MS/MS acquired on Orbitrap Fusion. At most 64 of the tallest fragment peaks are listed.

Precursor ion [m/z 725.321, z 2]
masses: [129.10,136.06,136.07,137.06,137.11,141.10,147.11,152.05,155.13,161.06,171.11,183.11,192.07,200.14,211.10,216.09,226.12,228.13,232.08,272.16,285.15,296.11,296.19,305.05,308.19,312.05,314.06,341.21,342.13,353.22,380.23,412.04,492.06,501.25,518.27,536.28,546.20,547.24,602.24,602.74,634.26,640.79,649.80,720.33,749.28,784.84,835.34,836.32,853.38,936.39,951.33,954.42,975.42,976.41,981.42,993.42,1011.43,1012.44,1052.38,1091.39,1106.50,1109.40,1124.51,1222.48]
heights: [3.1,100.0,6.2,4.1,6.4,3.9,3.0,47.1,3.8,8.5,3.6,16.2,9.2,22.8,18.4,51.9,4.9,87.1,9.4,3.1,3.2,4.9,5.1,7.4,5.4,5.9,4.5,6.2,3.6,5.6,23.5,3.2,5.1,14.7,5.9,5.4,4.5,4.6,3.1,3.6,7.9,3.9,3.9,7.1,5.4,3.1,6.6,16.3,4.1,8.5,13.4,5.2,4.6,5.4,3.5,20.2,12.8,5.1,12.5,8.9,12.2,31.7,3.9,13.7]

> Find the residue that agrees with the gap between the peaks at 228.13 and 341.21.
The step is 113.08; leucine or isoleucine (L/I) has residue mass 113.08 and matches it.

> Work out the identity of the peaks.
- y1+, 155.13
- y3+, 380.23
- y4+, 547.24
- y5+, 634.26
- y6+, 749.28
- y7+, 836.32
- y8+, 951.33
- y9+, 1052.38
- y10+, 1109.40
- y11+, 1222.48
- b2+, 228.13
- b3+, 341.21
- y1-H2O+, 137.11
- y5-H3PO4+, 536.28
- y8-H3PO4+, 853.38
- y9-H3PO4+, 954.42
- y10-H3PO4+, 1011.43
- y10-H2O+, 1091.39
- y10-H2O++, 546.20
- y11-H3PO4+, 1124.51
- y11-H2O++, 602.74
- b2-NH3+, 211.10
- a2+, 200.14
- LG internal, 171.11
- PQ internal, 226.12
- LGT internal, 272.16
- NLG internal, 285.15
- y10-H3PO4+ iso1, 1012.44

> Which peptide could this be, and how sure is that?
LNLGTDSDSS[Phospho]PQK[Label:13C(6)15N(2)]
ID confidence: fairly high, 95%

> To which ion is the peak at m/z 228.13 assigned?
It is b2+ at m/z 228.13: the first 2 residues (LN), charge 1+.